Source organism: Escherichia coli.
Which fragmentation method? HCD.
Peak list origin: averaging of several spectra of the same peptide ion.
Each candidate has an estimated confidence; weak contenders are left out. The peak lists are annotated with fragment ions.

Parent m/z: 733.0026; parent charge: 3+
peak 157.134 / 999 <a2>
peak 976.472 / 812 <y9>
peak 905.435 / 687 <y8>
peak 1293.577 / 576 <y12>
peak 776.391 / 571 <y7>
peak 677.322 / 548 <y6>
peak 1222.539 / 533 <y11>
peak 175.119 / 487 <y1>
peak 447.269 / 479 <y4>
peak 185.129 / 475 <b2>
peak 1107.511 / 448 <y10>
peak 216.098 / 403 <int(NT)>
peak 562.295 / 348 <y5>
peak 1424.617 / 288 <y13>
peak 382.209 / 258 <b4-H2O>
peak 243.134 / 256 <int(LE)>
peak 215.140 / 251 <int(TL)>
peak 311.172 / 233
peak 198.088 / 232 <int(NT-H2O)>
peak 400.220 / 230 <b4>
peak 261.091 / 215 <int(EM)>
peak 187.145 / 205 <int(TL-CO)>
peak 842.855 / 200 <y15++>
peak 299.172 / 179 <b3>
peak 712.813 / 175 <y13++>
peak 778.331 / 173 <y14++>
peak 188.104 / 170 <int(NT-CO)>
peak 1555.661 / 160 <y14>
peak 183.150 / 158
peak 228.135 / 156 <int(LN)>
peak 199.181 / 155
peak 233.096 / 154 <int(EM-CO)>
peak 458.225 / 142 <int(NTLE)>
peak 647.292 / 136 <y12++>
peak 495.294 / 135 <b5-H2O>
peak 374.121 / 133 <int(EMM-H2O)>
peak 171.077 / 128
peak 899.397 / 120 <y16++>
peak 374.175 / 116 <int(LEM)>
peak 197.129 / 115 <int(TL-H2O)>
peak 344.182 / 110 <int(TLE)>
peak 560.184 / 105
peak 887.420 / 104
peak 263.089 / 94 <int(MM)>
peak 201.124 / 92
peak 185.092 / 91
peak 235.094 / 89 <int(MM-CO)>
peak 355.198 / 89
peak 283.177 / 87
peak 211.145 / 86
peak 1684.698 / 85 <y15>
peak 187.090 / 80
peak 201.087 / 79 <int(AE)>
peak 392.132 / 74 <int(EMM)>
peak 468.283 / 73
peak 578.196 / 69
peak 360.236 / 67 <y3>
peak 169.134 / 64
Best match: ALNTLEMMADMAEVDDSGKR
ID confidence: almost certain, 99%
Modified residues: none
Matched intensity: 88%
Bond coverage: 17 of 19
Protein match: Replication-associated recombination protein A (rarA, P0AAZ4)
Protein's organism: Escherichia coli
Residues the ladder does not order: A1-L2, G18-K19